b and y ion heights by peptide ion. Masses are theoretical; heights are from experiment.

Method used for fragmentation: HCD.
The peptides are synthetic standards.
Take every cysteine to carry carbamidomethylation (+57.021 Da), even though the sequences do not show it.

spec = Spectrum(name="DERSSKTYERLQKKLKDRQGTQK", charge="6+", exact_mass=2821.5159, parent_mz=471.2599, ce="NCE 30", ions={147.113: (799, "y1"), 359.204: (200, "y6^2"), 416.717: (400, "y7^2"), 480.765: (599, "y8^2"), 537.307: (999, "y9^2"), 541.281: (400, "b13^3"), 575.242: (400, "b5"), 583.980: (200, "b14^3"), 703.337: (200, "b6")})

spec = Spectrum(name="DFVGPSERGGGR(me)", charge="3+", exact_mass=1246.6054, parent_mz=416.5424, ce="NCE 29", ions={189.135: (20, "y1"), 258.654: (40, "y5^2"), 263.103: (220, "b2"), 323.175: (20, "y6^2"), 360.199: (10, "y4"), 366.691: (10, "y7^2"), 415.217: (190, "y8^2"), 443.728: (999, "y9^2"), 493.262: (949, "y10^2"), 566.797: (20, "y11^2")})

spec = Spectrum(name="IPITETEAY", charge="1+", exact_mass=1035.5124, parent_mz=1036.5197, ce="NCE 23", ions={211.144: (50, "b2"), 324.228: (40, "b3"), 425.276: (100, "b4"), 483.209: (30, "y4"), 554.318: (330, "b5"), 612.251: (10, "y5"), 655.366: (250, "b6"), 713.299: (170, "y6"), 784.409: (699, "b7"), 826.383: (20, "y7"), 855.446: (999, "b8"), 923.436: (150, "y8")})

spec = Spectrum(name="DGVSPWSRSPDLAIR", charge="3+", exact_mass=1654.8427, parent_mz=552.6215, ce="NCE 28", ions={173.056: (50, "b2"), 175.119: (20, "y1"), 272.124: (130, "b3"), 359.156: (70, "b4"), 464.272: (10, "y8^2"), 472.324: (60, "y4"), 507.788: (60, "y9^2"), 600.828: (100, "y10^2"), 649.354: (759, "y11^2"), 692.870: (999, "y12^2"), 742.404: (60, "y13^2"), 771.436: (10, "y7")})

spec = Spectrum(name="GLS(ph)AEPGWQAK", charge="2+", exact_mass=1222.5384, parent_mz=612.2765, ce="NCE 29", ions={147.113: (30, "y1"), 171.113: (50, "b2"), 218.150: (40, "y2"), 338.111: (40, "b3"), 343.685: (70, "y6^2"), 346.208: (40, "y3"), 532.288: (30, "y4"), 538.191: (20, "b5"), 589.309: (40, "y5"), 686.362: (999, "y6"), 815.405: (130, "y7"), 886.442: (60, "y8"), 1053.440: (40, "y9")})

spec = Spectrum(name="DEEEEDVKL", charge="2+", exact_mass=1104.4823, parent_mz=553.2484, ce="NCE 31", ions={132.102: (200, "y1"), 245.077: (999, "b2"), 260.197: (699, "y2"), 359.265: (270, "y3"), 374.119: (290, "b3"), 474.292: (170, "y4"), 503.162: (170, "b4"), 603.335: (260, "y5"), 632.205: (30, "b5"), 732.377: (410, "y6"), 747.232: (90, "b6"), 846.300: (30, "b7"), 861.420: (689, "y7")})

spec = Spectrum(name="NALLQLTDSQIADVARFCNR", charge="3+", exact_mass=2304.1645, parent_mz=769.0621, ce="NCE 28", ions={175.119: (20, "y1"), 186.087: (260, "b2"), 299.171: (739, "b3"), 412.255: (170, "b4"), 461.737: (60, "y7^2"), 540.314: (50, "b5"), 554.769: (30, "y9^2"), 611.311: (30, "y10^2"), 653.398: (40, "b6"), 675.341: (10, "y11^2"), 718.857: (260, "y12^2"), 776.370: (210, "y13^2"), 826.894: (759, "y14^2"), 883.436: (829, "y15^2"), 922.468: (70, "y7"), 947.465: (979, "y16^2"), 1004.007: (999, "y17^2"), 1009.012: (20, "b18^2"), 1060.549: (190, "y18^2")})

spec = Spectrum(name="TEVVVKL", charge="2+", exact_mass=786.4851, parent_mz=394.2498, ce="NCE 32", ions={132.102: (180, "y1"), 231.098: (939, "b2"), 260.197: (999, "y2"), 330.166: (210, "b3"), 359.265: (390, "y3"), 429.234: (70, "b4"), 458.334: (220, "y4"), 557.402: (350, "y5"), 686.445: (60, "y6")})

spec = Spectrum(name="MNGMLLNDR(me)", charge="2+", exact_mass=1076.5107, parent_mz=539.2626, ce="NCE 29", ions={189.135: (180, "y1"), 246.091: (260, "b2"), 303.112: (390, "b3"), 304.162: (50, "y2"), 322.690: (20, "y5^2"), 418.204: (360, "y3"), 434.153: (50, "b4"), 531.289: (799, "y4"), 644.373: (999, "y5"), 775.413: (220, "y6"), 832.435: (969, "y7"), 946.477: (370, "y8")})

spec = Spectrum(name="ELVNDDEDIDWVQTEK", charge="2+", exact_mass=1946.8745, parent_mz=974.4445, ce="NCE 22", ions={147.113: (91, "y1"), 243.134: (545, "b2"), 276.155: (136, "y2"), 342.202: (318, "b3"), 377.203: (500, "y3"), 456.245: (91, "b4"), 505.262: (863, "y4"), 571.272: (136, "b5"), 604.330: (545, "y5"), 686.299: (91, "b6"), 790.409: (363, "y6"), 803.847: (318, "y13^2"), 815.342: (91, "b7"), 853.381: (681, "y14^2"), 905.436: (999, "y7"), 909.923: (45, "y15^2"), 930.369: (136, "b8"), 1018.520: (272, "y8"), 1043.453: (182, "b9"), 1133.547: (500, "y9"), 1158.480: (136, "b10"), 1262.590: (272, "y10"), 1344.559: (136, "b11"), 1377.617: (363, "y11"), 1443.627: (182, "b12"), 1492.644: (318, "y12"), 1571.686: (91, "b13"), 1606.687: (726, "y13"), 1705.755: (91, "y14")})

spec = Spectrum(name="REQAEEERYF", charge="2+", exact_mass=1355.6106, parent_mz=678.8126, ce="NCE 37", ions={166.086: (280, "y1"), 286.151: (230, "b2"), 329.150: (260, "y2"), 414.210: (140, "b3"), 485.251: (490, "y3"), 514.741: (609, "b8^2"), 596.273: (100, "b9^2"), 614.293: (999, "y4"), 743.336: (999, "y5"), 872.378: (739, "y6"), 943.416: (200, "y7"), 1071.474: (240, "y8"), 1200.517: (240, "y9")})

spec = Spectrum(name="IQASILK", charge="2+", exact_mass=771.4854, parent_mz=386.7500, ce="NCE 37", ions={147.113: (719, "y1"), 242.150: (270, "b2"), 260.197: (999, "y2"), 313.187: (60, "b3"), 373.281: (150, "y3"), 400.219: (100, "b4"), 460.313: (230, "y4"), 513.303: (40, "b5"), 531.350: (290, "y5"), 659.409: (110, "y6")})

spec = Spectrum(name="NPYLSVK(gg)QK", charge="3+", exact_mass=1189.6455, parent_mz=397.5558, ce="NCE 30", ions={147.113: (280, "y1"), 212.103: (140, "b2"), 275.171: (430, "y2"), 308.692: (40, "y4^2"), 352.208: (50, "y5^2"), 375.166: (320, "b3"), 408.751: (60, "y6^2"), 488.250: (140, "b4"), 490.282: (30, "y7^2"), 517.309: (999, "y3"), 538.809: (70, "y8^2"), 575.282: (120, "b5"), 616.378: (190, "y4"), 703.410: (390, "y5"), 816.494: (160, "y6"), 979.557: (50, "y7")})